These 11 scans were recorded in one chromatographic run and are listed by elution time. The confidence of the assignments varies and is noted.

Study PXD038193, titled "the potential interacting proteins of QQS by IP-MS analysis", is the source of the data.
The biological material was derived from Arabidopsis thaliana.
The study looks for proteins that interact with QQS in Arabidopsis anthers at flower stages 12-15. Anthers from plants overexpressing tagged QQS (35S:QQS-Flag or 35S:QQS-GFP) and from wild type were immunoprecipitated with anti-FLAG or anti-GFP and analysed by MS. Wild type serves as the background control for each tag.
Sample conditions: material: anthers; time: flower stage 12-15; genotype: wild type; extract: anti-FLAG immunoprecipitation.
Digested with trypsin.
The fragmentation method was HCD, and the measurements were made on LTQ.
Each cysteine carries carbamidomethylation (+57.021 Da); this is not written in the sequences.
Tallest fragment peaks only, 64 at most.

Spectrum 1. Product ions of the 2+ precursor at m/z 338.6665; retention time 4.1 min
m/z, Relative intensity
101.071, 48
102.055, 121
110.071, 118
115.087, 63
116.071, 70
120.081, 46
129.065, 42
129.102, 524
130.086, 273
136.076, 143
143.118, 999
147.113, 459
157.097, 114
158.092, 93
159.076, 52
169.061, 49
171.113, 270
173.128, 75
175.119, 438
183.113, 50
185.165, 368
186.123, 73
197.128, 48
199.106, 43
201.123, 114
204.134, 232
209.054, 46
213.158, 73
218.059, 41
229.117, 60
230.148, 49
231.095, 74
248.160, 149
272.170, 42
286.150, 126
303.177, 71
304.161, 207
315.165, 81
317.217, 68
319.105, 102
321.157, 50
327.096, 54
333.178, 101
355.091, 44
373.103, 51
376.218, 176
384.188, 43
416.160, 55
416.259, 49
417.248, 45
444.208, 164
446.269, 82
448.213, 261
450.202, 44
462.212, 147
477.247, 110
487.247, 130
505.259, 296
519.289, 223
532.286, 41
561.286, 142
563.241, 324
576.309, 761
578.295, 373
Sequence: no peptide assigned

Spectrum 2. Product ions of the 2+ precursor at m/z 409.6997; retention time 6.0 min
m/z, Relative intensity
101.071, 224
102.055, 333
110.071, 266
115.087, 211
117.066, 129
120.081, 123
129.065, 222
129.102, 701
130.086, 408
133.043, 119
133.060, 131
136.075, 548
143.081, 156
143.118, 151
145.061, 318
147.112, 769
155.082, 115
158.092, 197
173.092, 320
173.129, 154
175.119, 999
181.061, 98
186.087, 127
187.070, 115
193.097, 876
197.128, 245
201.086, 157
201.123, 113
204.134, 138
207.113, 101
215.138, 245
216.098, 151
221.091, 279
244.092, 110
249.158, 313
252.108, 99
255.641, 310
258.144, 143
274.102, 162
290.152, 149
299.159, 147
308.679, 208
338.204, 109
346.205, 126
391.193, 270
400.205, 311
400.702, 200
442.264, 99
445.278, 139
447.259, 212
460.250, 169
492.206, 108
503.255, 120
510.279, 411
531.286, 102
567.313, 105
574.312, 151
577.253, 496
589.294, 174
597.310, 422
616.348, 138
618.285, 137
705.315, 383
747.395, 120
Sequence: unassigned

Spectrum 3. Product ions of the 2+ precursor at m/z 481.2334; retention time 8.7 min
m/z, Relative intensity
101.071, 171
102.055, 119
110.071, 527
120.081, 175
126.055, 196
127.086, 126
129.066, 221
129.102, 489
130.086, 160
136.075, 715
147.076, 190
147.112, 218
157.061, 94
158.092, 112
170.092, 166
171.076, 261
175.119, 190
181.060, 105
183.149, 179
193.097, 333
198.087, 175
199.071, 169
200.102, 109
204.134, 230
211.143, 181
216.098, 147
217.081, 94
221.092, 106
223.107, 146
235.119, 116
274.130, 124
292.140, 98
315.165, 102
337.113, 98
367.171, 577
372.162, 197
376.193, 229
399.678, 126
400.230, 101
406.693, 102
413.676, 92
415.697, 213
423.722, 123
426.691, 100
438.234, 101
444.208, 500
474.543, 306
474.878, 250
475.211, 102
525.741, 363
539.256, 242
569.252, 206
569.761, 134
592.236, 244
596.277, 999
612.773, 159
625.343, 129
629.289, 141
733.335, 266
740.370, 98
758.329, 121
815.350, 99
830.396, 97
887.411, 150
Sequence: DAKEGQEGK
Confidence: likely, 80%
Next best: nothing close
Assignments: 101.071 is imm. Q | 102.055 is imm. E | 129.102 is y1-H2O | 130.086 is y1-NH3 | 147.112 is y1 | 204.134 is y2 | 315.165 is b3 | 423.722 is y8^2 | 444.208 is b4 | 629.289 is b6 | 758.329 is b7 | 815.350 is b8
Another precursor seems to contribute: QSSSYGPHGYGSGR [z=3] - 175.119 is y1 | 216.098 is b2 | 376.193 is y4 | 539.256 is y5 | 596.277 is y6 | 733.335 is y7 | 887.411 is y9

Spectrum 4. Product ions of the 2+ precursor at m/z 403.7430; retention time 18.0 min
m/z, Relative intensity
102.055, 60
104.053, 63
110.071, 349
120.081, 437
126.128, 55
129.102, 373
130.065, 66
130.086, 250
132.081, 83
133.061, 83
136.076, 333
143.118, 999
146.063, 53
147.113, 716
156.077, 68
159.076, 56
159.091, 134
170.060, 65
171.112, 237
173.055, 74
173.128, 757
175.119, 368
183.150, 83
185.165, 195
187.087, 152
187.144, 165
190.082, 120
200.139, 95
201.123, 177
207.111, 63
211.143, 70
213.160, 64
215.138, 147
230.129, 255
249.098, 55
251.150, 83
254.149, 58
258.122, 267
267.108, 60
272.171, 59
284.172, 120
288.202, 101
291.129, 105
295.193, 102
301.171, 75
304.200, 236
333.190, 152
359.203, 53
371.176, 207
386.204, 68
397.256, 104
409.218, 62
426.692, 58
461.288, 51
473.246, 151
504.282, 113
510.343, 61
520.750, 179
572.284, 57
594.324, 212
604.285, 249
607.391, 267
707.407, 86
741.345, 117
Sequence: VLLNGYK
Confidence: possible, 50%
Next best: nothing close
Assignments: 129.102 is y1-H2O | 130.086 is y1-NH3 | 136.076 is imm. Y | 147.113 is y1 | 185.165 is a2 | 213.160 is b2 | 594.324 is y5 | 707.407 is y6

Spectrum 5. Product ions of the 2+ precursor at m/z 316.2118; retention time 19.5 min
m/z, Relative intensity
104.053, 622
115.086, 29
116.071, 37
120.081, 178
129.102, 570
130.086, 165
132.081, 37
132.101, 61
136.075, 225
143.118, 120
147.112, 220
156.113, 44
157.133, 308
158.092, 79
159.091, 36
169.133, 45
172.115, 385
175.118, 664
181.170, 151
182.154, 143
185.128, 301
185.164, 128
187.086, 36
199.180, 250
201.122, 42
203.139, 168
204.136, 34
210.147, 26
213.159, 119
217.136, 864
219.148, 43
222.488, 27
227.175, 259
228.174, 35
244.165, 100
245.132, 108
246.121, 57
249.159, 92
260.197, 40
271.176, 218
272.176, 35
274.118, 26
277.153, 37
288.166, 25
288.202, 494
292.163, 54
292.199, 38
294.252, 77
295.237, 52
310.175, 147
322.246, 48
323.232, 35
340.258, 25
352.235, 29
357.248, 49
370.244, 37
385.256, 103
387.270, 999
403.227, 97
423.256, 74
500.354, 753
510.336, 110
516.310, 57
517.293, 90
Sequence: no reliable match

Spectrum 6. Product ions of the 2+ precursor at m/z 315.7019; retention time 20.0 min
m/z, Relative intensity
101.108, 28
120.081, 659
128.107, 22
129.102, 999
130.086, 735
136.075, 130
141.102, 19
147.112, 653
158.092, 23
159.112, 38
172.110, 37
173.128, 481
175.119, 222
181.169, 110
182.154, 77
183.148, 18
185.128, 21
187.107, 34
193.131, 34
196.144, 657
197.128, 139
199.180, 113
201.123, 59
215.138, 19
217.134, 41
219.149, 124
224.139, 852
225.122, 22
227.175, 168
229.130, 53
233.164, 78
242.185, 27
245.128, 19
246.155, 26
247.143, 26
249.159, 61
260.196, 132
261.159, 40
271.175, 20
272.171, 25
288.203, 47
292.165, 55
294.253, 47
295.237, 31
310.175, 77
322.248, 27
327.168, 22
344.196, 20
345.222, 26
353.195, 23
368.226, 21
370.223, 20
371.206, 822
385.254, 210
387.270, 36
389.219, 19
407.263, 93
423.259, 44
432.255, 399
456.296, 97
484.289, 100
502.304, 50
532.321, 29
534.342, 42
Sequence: unidentified

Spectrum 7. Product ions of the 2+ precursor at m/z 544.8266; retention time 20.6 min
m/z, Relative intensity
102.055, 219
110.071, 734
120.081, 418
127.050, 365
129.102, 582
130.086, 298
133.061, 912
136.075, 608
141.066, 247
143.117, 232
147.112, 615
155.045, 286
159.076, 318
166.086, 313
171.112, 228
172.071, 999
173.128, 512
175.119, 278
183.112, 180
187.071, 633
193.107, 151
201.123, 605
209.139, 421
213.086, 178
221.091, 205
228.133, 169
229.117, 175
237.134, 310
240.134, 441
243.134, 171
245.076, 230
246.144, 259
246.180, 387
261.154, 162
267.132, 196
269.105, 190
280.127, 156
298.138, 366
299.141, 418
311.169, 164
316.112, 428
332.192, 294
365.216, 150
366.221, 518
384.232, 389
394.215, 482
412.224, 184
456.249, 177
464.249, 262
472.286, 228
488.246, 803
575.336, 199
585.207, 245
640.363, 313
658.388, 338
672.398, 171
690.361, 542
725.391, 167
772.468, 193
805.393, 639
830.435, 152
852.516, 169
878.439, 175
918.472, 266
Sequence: HVVLPPEVAK
Confidence: unlikely, 30%
Next best: nothing close
Assignments: 102.055 is imm. E | 110.071 is imm. H | 129.102 is y1-H2O | 130.086 is y1-NH3 | 147.112 is y1 | 201.123 is y2-NH3 | 209.139 is a2 | 237.134 is b2 | 640.363 is y6 | 852.516 is y8

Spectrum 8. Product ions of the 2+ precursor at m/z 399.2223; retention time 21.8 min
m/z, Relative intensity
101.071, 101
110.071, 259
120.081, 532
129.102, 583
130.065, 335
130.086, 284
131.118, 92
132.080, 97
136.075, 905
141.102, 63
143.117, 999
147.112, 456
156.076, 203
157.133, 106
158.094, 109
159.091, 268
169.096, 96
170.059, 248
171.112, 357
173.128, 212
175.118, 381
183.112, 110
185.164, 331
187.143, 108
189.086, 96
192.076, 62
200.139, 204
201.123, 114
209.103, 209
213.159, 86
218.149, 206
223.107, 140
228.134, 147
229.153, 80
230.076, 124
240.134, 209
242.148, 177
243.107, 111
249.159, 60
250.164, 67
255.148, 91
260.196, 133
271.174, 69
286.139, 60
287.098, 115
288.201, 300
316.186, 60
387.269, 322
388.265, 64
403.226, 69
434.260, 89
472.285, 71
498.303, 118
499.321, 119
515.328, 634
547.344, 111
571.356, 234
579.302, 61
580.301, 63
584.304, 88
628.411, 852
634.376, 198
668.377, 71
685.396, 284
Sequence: YSLSSLK
Confidence: probable, 90%
Next best: nothing close
Molecular formula: C36H60N8O12
Assignments: 129.102 is y1-H2O | 130.086 is y1-NH3 | 136.075 is imm. Y | 147.112 is y1 | 223.107 is a2 | 260.196 is y2 | 434.260 is y4 | 547.344 is y5 | 634.376 is y6
Another precursor seems to contribute: LNVRPSI [z=2] - 228.134 is b2 | 316.186 is y3 | 472.285 is y4 | 571.356 is y5 | 685.396 is y6

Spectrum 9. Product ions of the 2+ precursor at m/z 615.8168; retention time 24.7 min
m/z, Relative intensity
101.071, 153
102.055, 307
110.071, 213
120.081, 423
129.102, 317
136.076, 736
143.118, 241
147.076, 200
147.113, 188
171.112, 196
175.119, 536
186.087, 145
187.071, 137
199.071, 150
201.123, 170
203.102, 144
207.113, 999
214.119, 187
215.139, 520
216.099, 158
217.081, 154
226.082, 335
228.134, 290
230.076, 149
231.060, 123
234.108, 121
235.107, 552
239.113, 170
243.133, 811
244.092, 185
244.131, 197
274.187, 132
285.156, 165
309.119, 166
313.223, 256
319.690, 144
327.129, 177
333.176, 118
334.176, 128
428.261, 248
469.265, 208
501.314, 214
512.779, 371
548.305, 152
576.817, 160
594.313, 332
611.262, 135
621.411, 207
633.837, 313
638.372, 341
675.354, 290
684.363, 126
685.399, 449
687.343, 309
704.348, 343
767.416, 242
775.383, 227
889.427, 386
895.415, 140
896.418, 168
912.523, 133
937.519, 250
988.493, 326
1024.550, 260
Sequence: IEVNASGWQAR
Confidence: probable, 85%
Next best: nothing close
Molecular formula: C53H83N17O17
Assignments: 101.071 is imm. Q | 102.055 is imm. E | 175.119 is y1 | 215.139 is a2 | 243.133 is b2 | 704.348 is y6 | 775.383 is y7 | 889.427 is y8 | 988.493 is y9
Another precursor seems to contribute: ENTEGEYSGLEHQVVR [z=3] - 244.092 is b2 | 274.187 is y2 | 501.314 is y4 | 638.372 is y5 | 767.416 is y6 | 937.519 is y8 | 1024.550 is y9

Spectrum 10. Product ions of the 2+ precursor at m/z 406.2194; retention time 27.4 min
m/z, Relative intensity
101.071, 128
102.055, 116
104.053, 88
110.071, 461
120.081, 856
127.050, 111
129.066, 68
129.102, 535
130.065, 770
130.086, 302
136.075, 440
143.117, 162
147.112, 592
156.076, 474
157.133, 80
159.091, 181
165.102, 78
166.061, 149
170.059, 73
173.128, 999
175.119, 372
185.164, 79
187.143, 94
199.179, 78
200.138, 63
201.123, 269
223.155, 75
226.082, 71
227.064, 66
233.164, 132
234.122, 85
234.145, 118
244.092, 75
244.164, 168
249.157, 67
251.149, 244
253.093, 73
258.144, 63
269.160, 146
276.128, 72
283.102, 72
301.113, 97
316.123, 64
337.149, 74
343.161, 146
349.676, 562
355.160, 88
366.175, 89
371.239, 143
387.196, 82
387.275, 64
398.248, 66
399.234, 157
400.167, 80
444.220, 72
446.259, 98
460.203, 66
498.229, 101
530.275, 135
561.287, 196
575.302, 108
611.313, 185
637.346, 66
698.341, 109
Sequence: no confident match

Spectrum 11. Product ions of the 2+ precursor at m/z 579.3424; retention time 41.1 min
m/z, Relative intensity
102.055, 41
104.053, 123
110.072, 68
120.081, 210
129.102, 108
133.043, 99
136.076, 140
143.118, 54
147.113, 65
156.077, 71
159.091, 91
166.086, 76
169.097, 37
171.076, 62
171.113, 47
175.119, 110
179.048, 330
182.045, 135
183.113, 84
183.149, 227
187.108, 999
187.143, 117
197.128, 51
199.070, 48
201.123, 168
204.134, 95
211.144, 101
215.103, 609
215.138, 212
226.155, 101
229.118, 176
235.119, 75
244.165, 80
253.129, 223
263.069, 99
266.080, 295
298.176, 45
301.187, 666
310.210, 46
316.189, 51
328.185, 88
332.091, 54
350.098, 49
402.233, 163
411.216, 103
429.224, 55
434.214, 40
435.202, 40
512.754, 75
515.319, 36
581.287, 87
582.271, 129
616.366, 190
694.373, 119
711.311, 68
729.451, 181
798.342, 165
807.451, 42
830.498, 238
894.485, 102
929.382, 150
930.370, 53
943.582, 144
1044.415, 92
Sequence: no reliable match
Some peaks fit a peptide that may have been co-isolated: LDMSEFMER [z=2] - 175.119 is y1 | 229.118 is b2 | 435.202 is y3 | 582.271 is y4 | 711.311 is y5 | 798.342 is y6 | 929.382 is y7 | 1044.415 is y8